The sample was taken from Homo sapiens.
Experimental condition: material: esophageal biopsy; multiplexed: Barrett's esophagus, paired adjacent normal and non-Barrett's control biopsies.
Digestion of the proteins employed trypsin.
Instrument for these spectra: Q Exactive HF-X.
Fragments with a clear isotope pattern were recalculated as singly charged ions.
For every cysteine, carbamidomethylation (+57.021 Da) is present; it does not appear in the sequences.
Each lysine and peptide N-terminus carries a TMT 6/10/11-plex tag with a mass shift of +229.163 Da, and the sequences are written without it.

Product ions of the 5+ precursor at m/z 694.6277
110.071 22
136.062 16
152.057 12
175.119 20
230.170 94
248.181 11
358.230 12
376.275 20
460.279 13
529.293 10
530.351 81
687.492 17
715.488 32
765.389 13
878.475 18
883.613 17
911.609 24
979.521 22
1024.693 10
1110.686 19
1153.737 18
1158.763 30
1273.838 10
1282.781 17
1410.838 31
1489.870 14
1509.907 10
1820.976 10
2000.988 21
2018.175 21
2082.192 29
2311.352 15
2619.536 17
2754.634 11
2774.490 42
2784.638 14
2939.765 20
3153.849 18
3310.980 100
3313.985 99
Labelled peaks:
- y1, 376.28
- y3, 530.35
- y7, 1158.76
- y10, 1489.87
- y19, 2754.63
- b1, 358.23
- b2, 715.49
- b4, 911.61
- b5, 1024.69
- b6, 1153.74
- b7, 1282.78
- b8, 1410.84
- b9, 1509.91
- b14, 2311.35
- b18, 2939.77
- a2, 687.49
- a4, 883.61
- intact tag, 230.17
Call: QKPVLEEQVIKESDASKIPGK (prob. 0.99)
Chemical formula: C142[13C]20H275N32[15N]5O44
Monoisotopic mass: 3468.0941 Da
Mass error: +2.3 ppm
Share of listed intensity explained: 46%
Bond coverage: 12 of 20
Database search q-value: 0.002
Organism: Homo sapiens
Neutral mass: 3468.102 Da
Order taken from the database: P3-V4, I10-K11, E12-D14, A15-I18, P19-G20